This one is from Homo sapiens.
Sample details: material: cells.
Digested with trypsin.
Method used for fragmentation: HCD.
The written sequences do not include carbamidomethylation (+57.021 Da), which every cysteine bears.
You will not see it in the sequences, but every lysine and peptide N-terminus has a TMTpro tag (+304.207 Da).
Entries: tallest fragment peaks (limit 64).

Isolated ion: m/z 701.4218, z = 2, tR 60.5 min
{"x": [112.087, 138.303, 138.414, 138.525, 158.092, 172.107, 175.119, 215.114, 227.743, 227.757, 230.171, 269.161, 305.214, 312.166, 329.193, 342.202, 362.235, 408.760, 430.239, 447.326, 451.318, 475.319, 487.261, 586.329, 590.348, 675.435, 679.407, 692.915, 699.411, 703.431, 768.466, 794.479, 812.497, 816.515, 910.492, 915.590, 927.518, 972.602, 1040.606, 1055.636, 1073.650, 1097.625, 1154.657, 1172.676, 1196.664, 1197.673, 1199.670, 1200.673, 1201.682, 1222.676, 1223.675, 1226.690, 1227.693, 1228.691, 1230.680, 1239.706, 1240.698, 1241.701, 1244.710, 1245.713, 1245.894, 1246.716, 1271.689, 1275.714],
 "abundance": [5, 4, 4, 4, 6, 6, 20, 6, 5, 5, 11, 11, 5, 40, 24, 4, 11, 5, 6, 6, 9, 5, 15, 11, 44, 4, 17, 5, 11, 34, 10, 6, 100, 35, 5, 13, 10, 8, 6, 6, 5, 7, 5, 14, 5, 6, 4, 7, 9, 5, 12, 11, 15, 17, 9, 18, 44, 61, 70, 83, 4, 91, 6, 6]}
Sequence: GIDILVGTPGR 99%
Mods: only the fixed ones; Molecular formula: C56[13C]7H109N15[15N]2O18; Mass error: -1.5 ppm; Matched intensity: 43%; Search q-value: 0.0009
Fragment ions: 112.087 [imm(R-NH3)] | 158.092 [y1-NH3+] | 175.119 [y1+] | 215.114 [y2-NH3+] | 305.214 [intact tag] | 312.166 [y3-NH3+] | 329.193 [y3+] | 342.202 [internal IDI] | 362.235 [b1+] | 430.239 [y4+] | 447.326 [a2+] | 475.319 [b2+] | 487.261 [y5+] | 586.329 [y6+] | 590.348 [b3+] | 675.435 [a4+] | 692.915 [p-NH3++] | 699.411 [y7+] | 703.431 [b4+] | 794.479 [y8-H2O+] | 812.497 [y8+] | 816.515 [b5+] | 910.492 [y9-NH3+] | 915.590 [b6+] | 927.518 [y9+] | 972.602 [b7+] | 1040.606 [y10+] | 1055.636 [b8-H2O+] | 1073.650 [b8+]